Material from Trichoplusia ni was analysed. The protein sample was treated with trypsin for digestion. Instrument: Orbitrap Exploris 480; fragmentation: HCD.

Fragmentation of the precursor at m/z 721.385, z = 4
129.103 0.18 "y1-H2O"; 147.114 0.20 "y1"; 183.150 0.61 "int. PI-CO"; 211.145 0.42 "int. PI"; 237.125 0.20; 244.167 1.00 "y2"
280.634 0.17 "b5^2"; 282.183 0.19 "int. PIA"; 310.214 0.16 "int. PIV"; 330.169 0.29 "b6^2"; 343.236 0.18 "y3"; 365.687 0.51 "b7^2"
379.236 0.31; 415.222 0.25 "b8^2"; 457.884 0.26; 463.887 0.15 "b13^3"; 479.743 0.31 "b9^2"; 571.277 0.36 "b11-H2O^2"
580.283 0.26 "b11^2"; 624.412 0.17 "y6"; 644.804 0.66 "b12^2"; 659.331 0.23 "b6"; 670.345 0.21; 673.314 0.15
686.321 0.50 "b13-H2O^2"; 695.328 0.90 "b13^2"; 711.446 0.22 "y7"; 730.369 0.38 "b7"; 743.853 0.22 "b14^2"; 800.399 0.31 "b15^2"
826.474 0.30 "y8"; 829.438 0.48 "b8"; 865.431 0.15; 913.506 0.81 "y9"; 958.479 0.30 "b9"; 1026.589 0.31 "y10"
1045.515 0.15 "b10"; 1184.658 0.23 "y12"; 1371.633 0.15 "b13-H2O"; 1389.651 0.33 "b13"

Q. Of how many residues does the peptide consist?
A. A total of 28 residues.

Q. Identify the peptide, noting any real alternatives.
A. HLGHDVAVESNETPIVSAISDSPIAVPK
Certainty: very likely

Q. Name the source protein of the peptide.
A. Eukaryotic translation initiation factor 4 gamma 3 isoform X1 (LOC113495640, A0A7E5VPR5), residues 443 to 470.